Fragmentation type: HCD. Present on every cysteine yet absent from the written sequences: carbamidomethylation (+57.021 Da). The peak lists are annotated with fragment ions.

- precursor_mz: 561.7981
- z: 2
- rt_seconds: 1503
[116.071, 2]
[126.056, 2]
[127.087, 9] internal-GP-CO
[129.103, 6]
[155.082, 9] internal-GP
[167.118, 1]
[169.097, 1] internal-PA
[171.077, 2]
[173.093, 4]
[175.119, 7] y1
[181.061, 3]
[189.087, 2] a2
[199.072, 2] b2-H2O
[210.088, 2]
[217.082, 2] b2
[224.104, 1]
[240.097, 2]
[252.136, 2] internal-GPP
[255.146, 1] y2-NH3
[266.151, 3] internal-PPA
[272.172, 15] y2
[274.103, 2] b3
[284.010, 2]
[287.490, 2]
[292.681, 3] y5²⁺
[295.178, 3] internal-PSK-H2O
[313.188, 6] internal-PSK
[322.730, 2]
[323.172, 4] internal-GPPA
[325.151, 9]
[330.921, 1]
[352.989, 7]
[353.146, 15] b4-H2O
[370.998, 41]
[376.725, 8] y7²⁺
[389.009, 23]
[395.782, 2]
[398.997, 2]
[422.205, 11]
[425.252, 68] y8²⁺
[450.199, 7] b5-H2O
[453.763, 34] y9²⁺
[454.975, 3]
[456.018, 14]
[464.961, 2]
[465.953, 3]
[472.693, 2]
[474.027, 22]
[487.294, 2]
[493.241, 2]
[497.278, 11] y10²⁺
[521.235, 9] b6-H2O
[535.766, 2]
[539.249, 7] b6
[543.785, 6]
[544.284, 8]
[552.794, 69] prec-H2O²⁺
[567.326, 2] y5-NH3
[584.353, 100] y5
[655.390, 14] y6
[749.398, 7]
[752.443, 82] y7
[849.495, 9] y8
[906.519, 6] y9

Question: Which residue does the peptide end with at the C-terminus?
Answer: Arginine (R)

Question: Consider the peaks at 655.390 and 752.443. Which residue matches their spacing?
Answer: They sit 97.053 apart, and that matches proline (P) (residue mass 97.053).

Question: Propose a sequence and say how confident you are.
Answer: {"ESGPPAPSKPR": "almost certain, 99%"}

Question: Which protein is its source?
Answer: Sister chromatid cohesion protein PDS5 homolog A (PDS5A, Q29RF7), residues 1259 to 1269.

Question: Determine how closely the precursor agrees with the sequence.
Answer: The calculated value is m/z 561.7987, and the resulting error is -1.1 ppm.

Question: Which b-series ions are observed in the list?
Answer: b2, b3 and b6.

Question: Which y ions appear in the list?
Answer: y1, y2, y5, y6, y7, y8, y9 and y10.